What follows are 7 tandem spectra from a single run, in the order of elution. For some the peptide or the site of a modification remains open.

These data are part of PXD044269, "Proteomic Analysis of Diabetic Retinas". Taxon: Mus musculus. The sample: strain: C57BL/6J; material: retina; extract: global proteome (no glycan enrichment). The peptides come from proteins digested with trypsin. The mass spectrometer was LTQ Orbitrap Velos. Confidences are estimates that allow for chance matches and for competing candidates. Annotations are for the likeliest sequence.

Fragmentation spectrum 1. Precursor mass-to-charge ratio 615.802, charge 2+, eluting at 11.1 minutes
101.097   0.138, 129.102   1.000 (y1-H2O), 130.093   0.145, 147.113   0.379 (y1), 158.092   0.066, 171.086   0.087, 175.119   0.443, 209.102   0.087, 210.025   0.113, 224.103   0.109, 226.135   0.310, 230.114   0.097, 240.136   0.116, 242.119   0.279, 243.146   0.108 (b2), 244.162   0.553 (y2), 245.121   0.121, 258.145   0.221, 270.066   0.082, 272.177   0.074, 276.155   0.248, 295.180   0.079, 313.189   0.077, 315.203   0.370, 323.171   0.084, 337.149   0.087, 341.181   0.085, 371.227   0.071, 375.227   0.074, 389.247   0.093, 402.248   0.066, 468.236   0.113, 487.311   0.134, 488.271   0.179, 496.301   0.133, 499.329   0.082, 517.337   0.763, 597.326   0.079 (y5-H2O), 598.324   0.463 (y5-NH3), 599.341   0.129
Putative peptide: KNEEDENKPK
ID confidence: high
Formula: C50H83N15O21 | Calculated mass: 1229.5888 Da | Explained intensity: 33%

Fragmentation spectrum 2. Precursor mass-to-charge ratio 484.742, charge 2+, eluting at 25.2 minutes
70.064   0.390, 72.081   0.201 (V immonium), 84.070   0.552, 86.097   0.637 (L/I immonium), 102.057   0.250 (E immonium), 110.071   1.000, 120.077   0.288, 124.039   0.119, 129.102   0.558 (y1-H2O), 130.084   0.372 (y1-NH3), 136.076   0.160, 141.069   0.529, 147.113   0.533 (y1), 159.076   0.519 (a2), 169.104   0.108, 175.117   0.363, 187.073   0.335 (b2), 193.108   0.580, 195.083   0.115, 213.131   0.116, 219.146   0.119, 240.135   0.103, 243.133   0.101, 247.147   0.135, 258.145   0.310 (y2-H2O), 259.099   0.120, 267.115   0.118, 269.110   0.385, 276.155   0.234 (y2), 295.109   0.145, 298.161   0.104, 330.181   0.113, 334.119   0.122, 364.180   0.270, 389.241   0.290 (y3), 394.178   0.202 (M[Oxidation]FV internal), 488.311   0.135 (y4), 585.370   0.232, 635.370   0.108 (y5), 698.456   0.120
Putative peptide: GEM[Oxidation]FVLEK
ID confidence: very high
Formula: C43H69N9O14S | Calculated mass: 967.4685 Da | Explained intensity: 42%

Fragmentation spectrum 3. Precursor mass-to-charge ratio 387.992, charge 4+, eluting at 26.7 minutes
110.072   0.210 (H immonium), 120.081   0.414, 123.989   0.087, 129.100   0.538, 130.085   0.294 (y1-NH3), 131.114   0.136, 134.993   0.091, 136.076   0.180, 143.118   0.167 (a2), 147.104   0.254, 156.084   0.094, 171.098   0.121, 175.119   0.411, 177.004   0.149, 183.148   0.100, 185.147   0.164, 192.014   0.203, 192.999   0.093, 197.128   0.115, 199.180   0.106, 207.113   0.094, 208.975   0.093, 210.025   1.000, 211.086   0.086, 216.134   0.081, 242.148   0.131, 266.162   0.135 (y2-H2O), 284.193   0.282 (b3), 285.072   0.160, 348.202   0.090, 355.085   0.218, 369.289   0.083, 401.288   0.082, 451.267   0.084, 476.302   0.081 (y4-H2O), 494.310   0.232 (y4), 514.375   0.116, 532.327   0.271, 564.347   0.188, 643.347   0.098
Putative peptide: LGLIQITTSKPIHK
ID confidence: low

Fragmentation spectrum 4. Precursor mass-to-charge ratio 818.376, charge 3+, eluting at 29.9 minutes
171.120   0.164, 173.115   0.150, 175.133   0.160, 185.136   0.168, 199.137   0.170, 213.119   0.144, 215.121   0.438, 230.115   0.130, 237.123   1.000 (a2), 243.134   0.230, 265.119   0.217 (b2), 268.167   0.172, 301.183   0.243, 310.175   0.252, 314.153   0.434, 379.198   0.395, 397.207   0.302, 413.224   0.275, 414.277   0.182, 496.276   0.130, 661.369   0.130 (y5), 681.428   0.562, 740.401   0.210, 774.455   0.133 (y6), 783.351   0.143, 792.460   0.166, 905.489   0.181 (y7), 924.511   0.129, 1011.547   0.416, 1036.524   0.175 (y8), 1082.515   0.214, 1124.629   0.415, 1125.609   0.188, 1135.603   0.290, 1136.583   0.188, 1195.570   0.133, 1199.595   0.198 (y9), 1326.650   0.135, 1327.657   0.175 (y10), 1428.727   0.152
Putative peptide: TYESTQEWTQYMMLEQTRK
ID confidence: high
Formula: C106H161N27O36S2 | Calculated mass: 2452.1039 Da | Explained intensity: 23%

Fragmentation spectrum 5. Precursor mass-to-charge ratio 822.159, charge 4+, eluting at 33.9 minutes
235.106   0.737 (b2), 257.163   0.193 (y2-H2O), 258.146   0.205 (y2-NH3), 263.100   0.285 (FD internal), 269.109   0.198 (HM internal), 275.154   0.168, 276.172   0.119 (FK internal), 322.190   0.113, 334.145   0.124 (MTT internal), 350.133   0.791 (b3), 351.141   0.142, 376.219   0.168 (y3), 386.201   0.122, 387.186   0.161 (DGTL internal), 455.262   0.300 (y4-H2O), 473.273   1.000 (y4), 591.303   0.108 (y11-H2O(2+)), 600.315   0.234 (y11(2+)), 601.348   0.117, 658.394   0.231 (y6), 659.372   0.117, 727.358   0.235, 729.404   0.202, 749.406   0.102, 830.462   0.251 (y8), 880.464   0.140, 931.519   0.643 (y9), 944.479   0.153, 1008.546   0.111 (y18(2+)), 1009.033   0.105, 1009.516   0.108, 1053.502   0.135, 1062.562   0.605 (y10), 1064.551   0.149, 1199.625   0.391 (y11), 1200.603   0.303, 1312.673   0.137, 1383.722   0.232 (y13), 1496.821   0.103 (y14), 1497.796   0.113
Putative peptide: SFDANSDGTLDFKEYVIALHMTTAGKPTQK
ID confidence: high
Formula: C145H225N37O48S | Calculated mass: 3284.6023 Da | Explained intensity: 73%

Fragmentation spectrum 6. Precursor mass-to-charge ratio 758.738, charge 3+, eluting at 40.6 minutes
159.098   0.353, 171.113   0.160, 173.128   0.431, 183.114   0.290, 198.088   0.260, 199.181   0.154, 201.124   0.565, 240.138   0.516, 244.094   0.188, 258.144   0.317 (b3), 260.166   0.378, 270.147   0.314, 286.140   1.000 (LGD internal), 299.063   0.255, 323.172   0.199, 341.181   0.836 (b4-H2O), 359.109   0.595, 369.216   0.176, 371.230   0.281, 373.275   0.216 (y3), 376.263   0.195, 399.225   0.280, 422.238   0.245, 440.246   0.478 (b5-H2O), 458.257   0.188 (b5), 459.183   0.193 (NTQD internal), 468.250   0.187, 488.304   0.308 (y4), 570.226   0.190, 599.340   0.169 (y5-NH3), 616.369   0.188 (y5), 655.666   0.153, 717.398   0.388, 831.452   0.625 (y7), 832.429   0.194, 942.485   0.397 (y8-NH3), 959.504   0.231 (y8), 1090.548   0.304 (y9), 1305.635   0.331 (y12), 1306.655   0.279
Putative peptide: ASVTVLGDILGSAMQNTQDLLK
ID confidence: high
Formula: C97H168N26O34S | Calculated mass: 2273.1937 Da | Explained intensity: 44%

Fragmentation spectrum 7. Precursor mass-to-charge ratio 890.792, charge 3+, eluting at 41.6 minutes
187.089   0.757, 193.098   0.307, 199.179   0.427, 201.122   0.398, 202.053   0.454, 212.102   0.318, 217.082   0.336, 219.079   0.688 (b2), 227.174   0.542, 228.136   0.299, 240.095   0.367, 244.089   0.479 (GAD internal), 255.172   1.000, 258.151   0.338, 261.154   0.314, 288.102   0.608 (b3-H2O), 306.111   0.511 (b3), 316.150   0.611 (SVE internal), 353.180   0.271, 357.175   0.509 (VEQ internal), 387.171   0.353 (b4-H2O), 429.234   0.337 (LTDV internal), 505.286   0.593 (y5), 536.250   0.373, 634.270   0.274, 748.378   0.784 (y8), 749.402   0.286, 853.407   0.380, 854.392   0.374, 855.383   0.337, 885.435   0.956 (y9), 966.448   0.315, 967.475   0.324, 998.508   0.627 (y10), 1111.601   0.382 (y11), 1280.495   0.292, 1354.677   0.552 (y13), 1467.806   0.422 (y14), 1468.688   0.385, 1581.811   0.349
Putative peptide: AM[Oxidation]SVEQLTDVLINEILHGADGTSIK
ID confidence: high
Formula: C114H192N30O41S | Calculated mass: 2669.3582 Da | Explained intensity: 46%